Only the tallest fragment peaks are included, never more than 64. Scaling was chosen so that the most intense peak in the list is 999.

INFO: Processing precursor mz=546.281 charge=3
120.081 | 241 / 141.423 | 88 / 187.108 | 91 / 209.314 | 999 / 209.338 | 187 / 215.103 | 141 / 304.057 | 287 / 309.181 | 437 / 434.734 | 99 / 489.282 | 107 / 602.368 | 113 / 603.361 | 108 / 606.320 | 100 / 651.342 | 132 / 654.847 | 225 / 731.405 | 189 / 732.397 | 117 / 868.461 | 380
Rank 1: GGVDPTEIHEIVQSR (prob. 0.90)
Molecular formula: C69H113N21O25
Calculated mass: 1635.8216 Da
Share of listed intensity explained: 30%
Backbone bonds with an ion: 6 of 14
Source protein: Rhoptry neck protein RON5 (RON5, S8ERS3)
Residues: 159-173
Taxon: Toxoplasma gondii
Neutral mass: 1635.821 Da
Identified fragments:
120.081 | 241 ? / 141.423 | 88 ? / 187.108 | 91 ? / 209.314 | 999 ? / 209.338 | 187 ? / 215.103 | 141 ? / 304.057 | 287 ? / 309.181 | 437 ? / 434.734 | 99 y7^2+ / 489.282 | 107 y4 / 602.368 | 113 y5 / 603.361 | 108 ? / 606.320 | 100 y10^2+ / 651.342 | 132 ? / 654.847 | 225 y11^2+ / 731.405 | 189 y6 / 732.397 | 117 ? / 868.461 | 380 y7

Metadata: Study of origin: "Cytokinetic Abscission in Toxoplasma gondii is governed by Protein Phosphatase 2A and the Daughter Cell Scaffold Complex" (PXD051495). The sample comes from Toxoplasma gondii. Parasite lysates immunoprecipitated with anti-Ty or anti-myc on protein A beads; iST kit (IP) or urea/trypsin in-solution digestion (input); nanoLC C18 90 min gradient, Q Exactive HF, data-dependent HCD. Digestion: trypsin. The instrument in this experiment was Q Exactive HF.